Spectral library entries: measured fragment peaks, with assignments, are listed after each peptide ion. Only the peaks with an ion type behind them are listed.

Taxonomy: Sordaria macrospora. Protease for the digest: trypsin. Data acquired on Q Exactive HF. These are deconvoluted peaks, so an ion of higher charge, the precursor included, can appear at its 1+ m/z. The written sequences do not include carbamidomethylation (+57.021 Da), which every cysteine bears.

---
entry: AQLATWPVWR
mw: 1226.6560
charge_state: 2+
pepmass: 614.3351
mass: [86.097, 200.104, 183.077, 844.443, 557.321, 915.476, 313.188, 175.120, 159.092, 101.071, 185.129, 197.129]
h: [100, 94, 42, 28, 25, 21, 20, 10, 9, 7, 7, 5]
label: ["imm(L/I)", "b2", "b2-NH3", "y6", "y4", "y7", "b3", "y1", "imm(W)", "imm(Q)", "int. LA", "int. PV"]
Estimated probability: 99%

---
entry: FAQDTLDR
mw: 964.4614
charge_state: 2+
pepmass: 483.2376
mass: [120.081, 191.118, 86.097, 175.119, 101.072, 219.113, 619.309, 290.146, 84.045, 74.061, 818.401]
h: [100, 41, 28, 22, 16, 9, 8, 6, 5, 4, 4]
label: ["imm(F)", "a2", "imm(L/I)", "y1", "imm(Q)", "b2", "y5", "y2", "imm(Q-NH3)", "imm(T)", "y7"]
Estimated probability: 99%

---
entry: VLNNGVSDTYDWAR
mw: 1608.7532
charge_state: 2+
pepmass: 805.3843
mass: [1013.434, 185.165, 432.237, 213.160, 811.374, 229.094, 286.115, 175.120, 926.400, 481.241, 246.157, 1112.510, 1169.518, 228.135, 547.264, 710.326, 1397.605, 327.204, 136.076, 271.141, 201.099, 1283.559, 385.183]
h: [100, 79, 52, 42, 35, 32, 28, 25, 20, 20, 17, 17, 17, 15, 14, 12, 11, 11, 10, 8, 7, 7, 6]
label: ["y8", "a2", "y3", "b2", "y6", "int. NN", "int. NNG", "y1", "y7", "b5-NH3", "y2", "y9", "y10", "int. LN", "y4", "y5", "y12", "b3", "imm(Y)", "int. NGV", "int. NN-CO", "y11", "int. NNGV"]
Estimated probability: 99%